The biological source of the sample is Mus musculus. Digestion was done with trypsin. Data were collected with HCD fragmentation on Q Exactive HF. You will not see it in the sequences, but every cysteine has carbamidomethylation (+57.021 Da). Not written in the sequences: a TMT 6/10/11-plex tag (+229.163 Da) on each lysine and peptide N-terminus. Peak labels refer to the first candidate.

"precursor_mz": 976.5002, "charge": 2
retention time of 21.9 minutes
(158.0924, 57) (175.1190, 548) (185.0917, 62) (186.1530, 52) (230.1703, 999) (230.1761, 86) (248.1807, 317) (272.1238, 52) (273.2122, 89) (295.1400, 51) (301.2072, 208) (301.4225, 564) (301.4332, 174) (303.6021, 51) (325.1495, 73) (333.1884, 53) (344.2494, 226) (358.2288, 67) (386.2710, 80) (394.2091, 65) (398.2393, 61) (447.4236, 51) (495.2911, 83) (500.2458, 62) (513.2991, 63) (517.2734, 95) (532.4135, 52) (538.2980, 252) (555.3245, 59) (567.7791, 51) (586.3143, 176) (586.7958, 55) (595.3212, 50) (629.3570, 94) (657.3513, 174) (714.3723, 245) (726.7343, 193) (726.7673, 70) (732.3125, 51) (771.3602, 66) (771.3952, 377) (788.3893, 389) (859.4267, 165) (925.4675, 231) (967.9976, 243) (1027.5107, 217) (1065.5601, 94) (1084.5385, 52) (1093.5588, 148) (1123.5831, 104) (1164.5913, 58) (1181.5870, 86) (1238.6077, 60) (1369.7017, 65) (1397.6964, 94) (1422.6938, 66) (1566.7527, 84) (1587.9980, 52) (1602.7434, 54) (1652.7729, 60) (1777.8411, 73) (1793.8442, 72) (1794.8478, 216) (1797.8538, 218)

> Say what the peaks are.
y1 at 175.12, y3 at 333.19, y5 at 517.27, y8 at 788.39, y9 at 859.43, y11 at 1027.51, y12 at 1084.54, y13 at 1181.59, y14 at 1238.61, b1 at 301.21, b2 at 358.23, b6 at 586.31, b7 at 657.35, b8 at 714.37, b9 at 771.40, b11 at 925.47, b13 at 1093.56, b14 at 1164.59, y1-NH3 at 158.09, y5-NH3 at 500.25, y8-NH3 at 771.36, a1 at 273.21, a7 at 629.36, a13 at 1065.56, int(PS) at 185.09, int(PSS) at 272.12, int(PGPAA) at 394.21, whole tag at 230.17

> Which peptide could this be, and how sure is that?
AGGGGGAGGPGPAAPSSPSSAR - highly likely

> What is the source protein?
ubiquitinyl hydrolase 1 (Usp31, E9Q6Y8), residues 33 to 54.